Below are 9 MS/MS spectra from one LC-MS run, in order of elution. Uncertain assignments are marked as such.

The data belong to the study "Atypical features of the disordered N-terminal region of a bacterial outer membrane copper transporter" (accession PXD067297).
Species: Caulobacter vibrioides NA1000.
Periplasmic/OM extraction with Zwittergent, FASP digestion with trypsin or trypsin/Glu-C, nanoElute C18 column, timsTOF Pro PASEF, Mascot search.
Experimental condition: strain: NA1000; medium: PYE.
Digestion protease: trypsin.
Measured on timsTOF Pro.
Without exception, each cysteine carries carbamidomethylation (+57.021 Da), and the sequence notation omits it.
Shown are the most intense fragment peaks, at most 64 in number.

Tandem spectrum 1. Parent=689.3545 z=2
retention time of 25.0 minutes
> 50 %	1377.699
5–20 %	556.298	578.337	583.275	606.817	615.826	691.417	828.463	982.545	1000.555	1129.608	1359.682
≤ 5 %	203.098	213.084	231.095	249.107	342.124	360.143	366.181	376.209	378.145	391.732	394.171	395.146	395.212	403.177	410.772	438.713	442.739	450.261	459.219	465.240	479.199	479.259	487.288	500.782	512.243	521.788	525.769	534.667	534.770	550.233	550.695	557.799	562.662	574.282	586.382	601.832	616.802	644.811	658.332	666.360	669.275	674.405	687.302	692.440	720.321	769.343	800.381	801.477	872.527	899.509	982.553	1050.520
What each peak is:
249.107  y2
378.145  y3
479.199  y4
550.233  y5
687.302  y6
800.381  y7
1050.520  y9
525.769  y9++
583.275  y10++
465.240  b4
578.337  b5
691.417  b6
828.463  b7
899.509  b8
450.261  b8++
1000.555  b9
500.782  b9++
1129.608  b10
615.826  b11++
231.095  y2-H2O
360.143  y3-H2O
669.275  y6-H2O
574.282  y10-H2O++
982.545  b9-H2O
556.298  b10-H2O++
606.817  b11-H2O++
1377.699  precursor
479.259  internal IDHL
Possible sequences:
  VIDHLLHATETE, probability 99%
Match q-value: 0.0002 | From protein: GntR-family transcriptional regulator (CCNA_02904, A0A0H3CAZ4) | Protein's organism: Caulobacter vibrioides | Order taken from the database: V1-I2

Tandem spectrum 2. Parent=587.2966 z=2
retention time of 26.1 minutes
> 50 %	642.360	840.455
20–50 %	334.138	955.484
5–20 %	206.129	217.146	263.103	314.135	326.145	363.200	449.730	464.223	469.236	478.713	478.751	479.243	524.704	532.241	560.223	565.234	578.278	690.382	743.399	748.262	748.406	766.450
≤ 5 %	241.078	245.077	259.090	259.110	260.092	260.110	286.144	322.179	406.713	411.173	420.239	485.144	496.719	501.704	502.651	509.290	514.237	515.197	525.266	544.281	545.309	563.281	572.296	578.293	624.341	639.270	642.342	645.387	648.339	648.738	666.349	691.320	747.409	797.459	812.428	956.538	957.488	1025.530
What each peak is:
545.309  y4
642.360  y5
743.399  y6
840.455  y7
955.484  y8
334.138  b3
532.241  b5
624.341  y5-H2O
363.200  y6-H2O++
469.236  y8-H2O++
514.237  b5-H2O
578.293  precursor-H2O++
263.103  internal FD
314.135  internal DPT
666.349  internal PTPEQI
Possible sequences:
  AFDPTPEQIR, probability 99%
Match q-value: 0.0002 | From protein: Diaminopimelate epimerase (dapF, B8GVW2) | Protein's organism: Caulobacter vibrioides | Order taken from the database: A1-F2, E7-R10

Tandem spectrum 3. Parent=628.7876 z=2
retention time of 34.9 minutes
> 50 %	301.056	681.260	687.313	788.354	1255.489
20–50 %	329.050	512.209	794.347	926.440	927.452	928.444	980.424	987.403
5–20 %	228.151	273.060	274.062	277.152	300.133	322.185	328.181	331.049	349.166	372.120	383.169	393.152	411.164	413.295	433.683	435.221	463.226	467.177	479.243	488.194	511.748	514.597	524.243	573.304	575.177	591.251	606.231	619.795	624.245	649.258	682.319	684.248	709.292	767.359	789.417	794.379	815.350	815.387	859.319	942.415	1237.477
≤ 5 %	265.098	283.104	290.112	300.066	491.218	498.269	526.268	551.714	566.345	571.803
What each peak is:
624.245  y5
681.260  y6
794.347  y7
980.424  y8
277.152  b2
463.226  b3
606.231  y5-H2O
619.795  precursor-H2O++
Possible sequences:
  YLWIGCSDSR, probability 70%

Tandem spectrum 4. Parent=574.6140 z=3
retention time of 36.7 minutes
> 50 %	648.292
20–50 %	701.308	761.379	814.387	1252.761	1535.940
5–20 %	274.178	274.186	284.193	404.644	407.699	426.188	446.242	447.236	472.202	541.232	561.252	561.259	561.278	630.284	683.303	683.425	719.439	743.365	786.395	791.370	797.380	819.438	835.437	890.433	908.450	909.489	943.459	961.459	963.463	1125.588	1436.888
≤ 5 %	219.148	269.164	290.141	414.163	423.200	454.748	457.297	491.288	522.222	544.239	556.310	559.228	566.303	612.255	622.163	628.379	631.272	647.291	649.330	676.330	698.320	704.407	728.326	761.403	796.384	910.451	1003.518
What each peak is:
274.186  y2
446.242  y4
561.259  y5
648.292  y6
761.379  y7
908.450  y8
630.284  b7
701.308  b8
814.387  b9
961.459  b10
544.239  y5-NH3
631.272  y6-NH3
743.365  y7-H2O
890.433  y8-H2O
1003.518  y9-H2O
612.255  b7-H2O
683.303  b8-H2O
796.384  b9-H2O
943.459  b10-H2O
786.395  a9
472.202  internal PTSAD
Possible sequences:
  APTSADSALFLSN(+0.98)GDVR, probability 40%

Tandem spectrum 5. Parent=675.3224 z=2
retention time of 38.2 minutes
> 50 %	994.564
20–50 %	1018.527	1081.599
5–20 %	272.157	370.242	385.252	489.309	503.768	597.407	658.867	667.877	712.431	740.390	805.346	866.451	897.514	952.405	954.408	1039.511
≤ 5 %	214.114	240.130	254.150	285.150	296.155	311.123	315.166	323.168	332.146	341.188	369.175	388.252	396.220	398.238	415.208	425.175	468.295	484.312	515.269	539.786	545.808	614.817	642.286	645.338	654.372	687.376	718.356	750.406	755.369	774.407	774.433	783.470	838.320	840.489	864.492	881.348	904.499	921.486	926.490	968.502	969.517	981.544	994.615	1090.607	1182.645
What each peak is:
311.123  y2
425.175  y3
952.405  y8
398.238  b5
1039.511  b11
838.320  y7-NH3
370.242  a5
Possible sequences:
  ALGGVPPEGFNYE, probability 35%

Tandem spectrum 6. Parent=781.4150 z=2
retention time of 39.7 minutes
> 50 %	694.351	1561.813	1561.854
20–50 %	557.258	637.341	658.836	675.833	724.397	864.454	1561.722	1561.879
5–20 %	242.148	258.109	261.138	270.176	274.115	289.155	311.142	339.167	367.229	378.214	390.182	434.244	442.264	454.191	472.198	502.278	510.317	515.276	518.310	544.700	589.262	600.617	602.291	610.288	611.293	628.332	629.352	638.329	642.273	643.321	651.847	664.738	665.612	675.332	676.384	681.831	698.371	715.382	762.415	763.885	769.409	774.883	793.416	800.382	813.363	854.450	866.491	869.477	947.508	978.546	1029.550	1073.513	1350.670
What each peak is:
694.351  y6
793.416  y7
864.454  y8
675.332  y13++
698.371  b7
769.409  b8
1561.813  precursor
258.109  internal AGE
Possible sequences:
  LVAGEDLAVGGYRLE, probability 90%
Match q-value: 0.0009 | From protein: 5-hydroxyisourate hydrolase (CC_2620, Q9A545) | Protein's organism: Caulobacter vibrioides | Order taken from the database: L1-V2, A3-L7, G10-E15

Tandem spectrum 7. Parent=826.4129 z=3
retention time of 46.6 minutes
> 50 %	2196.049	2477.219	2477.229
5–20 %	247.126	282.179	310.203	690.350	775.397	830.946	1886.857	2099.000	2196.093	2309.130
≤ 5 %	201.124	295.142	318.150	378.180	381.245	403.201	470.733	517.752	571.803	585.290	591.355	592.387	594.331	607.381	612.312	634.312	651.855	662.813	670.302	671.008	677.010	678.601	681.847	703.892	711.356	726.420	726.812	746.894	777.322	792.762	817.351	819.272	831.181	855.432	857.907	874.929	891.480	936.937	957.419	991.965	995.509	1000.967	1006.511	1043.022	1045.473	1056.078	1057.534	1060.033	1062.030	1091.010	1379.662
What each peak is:
817.351  y7
726.812  y13++
1886.857  y17
2099.000  y19
2196.049  y20
2309.130  y21
282.179  b3
651.855  b12++
830.946  b16++
991.965  y18-NH3++
1060.033  b20-NH3++
2477.219  precursor
607.381  internal PVLPTV
Possible sequences:
  APIPVLPTVHYNMGGIPTNYHGE, probability 25%

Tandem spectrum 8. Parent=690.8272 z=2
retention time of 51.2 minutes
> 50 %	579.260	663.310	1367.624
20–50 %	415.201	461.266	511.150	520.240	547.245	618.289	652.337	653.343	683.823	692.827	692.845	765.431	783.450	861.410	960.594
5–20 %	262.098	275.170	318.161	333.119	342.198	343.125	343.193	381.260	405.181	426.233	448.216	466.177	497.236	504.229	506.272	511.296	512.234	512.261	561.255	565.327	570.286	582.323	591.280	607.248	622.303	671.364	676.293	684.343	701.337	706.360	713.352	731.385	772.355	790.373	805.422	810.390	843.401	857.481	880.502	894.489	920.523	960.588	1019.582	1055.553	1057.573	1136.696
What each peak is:
318.161  y3
520.240  y5
591.280  y6
333.119  b3
618.289  b6
790.373  b8
861.410  b9
772.355  b8-H2O
843.401  b9-H2O
Possible sequences:
  SMNLATTAAMALGE, probability 80%

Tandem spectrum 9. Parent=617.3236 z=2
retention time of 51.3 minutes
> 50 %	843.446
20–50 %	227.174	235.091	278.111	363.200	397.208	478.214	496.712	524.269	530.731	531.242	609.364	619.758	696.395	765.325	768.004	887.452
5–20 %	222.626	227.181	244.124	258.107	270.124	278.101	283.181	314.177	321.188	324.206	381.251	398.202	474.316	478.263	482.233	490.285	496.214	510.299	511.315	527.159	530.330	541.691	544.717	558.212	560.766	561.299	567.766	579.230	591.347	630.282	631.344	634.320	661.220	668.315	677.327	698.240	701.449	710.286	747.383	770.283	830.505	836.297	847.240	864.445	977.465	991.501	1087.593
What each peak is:
235.091  y2
843.446  y8
278.111  b3
Possible sequences:
  GYGLPIGEVISE, probability 45%